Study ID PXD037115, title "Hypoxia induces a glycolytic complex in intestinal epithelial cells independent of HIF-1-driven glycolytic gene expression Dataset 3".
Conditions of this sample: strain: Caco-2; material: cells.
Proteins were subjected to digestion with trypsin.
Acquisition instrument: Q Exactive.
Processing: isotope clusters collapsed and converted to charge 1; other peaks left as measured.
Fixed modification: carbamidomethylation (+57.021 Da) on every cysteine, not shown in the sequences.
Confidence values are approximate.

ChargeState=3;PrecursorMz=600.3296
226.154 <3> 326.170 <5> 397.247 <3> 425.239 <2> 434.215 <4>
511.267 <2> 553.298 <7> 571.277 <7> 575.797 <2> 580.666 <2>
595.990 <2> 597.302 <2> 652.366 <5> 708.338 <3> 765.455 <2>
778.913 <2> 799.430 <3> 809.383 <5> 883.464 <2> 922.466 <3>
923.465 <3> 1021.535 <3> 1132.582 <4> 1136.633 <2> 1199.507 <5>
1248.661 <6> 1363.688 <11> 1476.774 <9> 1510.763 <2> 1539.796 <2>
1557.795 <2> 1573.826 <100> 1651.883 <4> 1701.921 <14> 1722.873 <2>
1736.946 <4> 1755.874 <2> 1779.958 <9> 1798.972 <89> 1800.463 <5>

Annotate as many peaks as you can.
ion	m/z
y3	434.215
y4	571.277
y5	708.338
y6	809.383
y7	922.466
y8	1021.535
y8++	511.267
y10	1248.661
y11	1363.688
y12	1476.774
y13	1573.826
y14	1701.921
b2	226.154
precursor	1798.972
internal-PID	326.170
internal-PIDV	425.239
internal-PIDVQ	553.298
internal-PIDVQV	652.366

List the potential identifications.
PKPIDVQVITHHMQR, probability 99%

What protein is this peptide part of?
Actin-related protein 3 (ACTR3, P61158), residues 360 to 374.